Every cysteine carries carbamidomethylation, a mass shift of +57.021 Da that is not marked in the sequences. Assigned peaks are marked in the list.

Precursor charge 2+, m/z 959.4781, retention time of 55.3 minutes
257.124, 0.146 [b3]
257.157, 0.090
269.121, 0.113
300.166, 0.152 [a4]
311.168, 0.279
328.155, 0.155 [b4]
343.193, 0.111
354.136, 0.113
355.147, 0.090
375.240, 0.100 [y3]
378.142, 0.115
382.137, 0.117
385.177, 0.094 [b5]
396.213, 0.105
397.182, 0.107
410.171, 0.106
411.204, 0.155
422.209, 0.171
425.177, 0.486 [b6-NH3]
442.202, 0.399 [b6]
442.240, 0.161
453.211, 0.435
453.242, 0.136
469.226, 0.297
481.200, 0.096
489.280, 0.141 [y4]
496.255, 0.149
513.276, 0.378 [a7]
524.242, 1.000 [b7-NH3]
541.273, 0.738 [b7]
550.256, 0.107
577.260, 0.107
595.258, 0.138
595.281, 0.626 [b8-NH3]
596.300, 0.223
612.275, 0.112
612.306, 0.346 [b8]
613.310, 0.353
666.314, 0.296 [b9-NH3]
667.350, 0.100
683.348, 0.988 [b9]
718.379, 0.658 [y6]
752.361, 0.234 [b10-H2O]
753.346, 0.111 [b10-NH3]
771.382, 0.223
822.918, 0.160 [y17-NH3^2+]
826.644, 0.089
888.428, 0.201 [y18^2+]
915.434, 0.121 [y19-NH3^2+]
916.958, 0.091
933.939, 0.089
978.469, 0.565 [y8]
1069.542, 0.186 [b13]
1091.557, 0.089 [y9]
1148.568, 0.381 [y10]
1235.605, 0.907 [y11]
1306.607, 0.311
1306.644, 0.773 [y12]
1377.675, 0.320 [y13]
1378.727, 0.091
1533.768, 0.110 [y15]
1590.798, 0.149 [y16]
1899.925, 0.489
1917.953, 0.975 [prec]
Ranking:
1. AANAGGVAASGLEMTQNSIR, 99%
Formula: C77H132N26O29S
Explained intensity: 69%
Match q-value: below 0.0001

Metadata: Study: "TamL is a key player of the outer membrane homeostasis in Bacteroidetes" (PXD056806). Organism(s): Flavobacterium johnsoniae. Sample details: medium: CYE medium. Peptides were produced with trypsin as the protease. MS used: timsTOF Pro.